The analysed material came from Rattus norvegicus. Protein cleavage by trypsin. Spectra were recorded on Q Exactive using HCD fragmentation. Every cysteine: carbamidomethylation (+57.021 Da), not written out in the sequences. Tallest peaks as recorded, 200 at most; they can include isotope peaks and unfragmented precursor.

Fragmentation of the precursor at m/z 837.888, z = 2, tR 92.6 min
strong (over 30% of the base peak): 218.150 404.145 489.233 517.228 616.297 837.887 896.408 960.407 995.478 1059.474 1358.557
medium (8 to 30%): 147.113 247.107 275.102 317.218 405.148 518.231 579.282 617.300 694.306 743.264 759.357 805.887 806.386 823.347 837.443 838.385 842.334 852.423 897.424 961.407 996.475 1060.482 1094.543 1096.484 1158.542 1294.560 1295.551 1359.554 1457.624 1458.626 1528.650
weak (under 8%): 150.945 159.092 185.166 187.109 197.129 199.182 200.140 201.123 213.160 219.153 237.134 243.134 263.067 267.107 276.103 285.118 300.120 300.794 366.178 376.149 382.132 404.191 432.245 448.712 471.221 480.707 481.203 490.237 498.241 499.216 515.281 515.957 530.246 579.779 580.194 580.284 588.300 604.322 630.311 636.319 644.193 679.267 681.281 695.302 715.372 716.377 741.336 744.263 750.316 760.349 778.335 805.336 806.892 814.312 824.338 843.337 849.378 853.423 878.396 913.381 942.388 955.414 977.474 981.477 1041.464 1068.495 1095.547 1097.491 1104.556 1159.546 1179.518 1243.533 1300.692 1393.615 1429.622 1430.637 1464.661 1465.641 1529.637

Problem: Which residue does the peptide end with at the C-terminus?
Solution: That is lysine (K).

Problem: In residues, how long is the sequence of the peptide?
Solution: 14 residues in total.

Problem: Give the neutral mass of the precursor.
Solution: 1673.761 Da; that is (m/z − 1.00728) times 2.

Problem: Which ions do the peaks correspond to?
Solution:
  147.113 y1
  185.166 internal-LV-CO
  200.140 y2-H2O
  201.123 y2-NH3
  213.160 internal-LV
  218.150 y2
  219.153 y2 M+1
  237.134 internal-VH
  243.134 internal-EL
  247.107 a2
  263.067 internal-DM[Oxidation]
  267.107 internal-HE
  275.102 b2
  276.103 b2 M+1
  317.218 y3
  366.178 internal-VHE
  376.149 a3
  404.145 b3
  405.148 b3 M+1
  432.245 y4
  448.712 y8-CH4SO²⁺
  480.707 y8²⁺
  481.203 internal-VHED
  489.233 a4
  490.237 a4 M+1
  498.241 y9-CH4SO²⁺
  499.216 b4-H2O
  515.281 y5-CH4SO
  517.228 b4
  518.231 b4 M+1
  530.246 y9²⁺
  579.282 y5
  580.284 y5 M+1
  588.300 a5
  604.322 y11-CH4SO²⁺
  616.297 b5
  617.300 b5 M+1
  630.311 y6-CH4SO
  636.319 y11²⁺
  694.306 y6
  715.372 b6
  716.377 b6 M+1
  805.336 y7-H2O
  805.887 parent-CH4SO²⁺
  806.386 parent-CH4SO²⁺ M+1
  806.892 parent-CH4SO²⁺ M+2
  823.347 y7
  837.887 parent²⁺
  838.385 parent²⁺ M+1
  852.423 b7
  853.423 b7 M+1
  896.408 y8-CH4SO
  942.388 y8-H2O
  960.407 y8
  961.407 y8 M+1
  981.477 b8
  995.478 y9-CH4SO
  996.475 y9-CH4SO M+1
  1041.464 y9-H2O
  1059.474 y9
  1060.482 y9 M+1
  1068.495 a9
  1094.543 y10-CH4SO
  1095.547 y10-CH4SO M+1
  1096.484 b9
  1097.491 b9 M+1
  1158.542 y10
  1159.546 y10 M+1
  1243.533 b10
  1294.560 b11-CH4SO
  1358.557 b11
  1359.554 b11 M+1
  1429.622 a12
  1430.637 a12 M+1
  1457.624 b12
  1458.626 b12 M+1
  1464.661 b13-CH4SO
  1528.650 b13

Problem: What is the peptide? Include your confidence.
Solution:
- [Gln->pyro-Glu]-QYELVVHEDM[Oxidation]DVAK (99%)

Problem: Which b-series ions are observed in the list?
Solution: b2, b3, b4, b5, b6, b7, b8, b9, b10, b11, b12 and b13.

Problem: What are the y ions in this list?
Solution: y1, y2, y3, y4, y5, y6, y7, y8, y9, y10 and y11.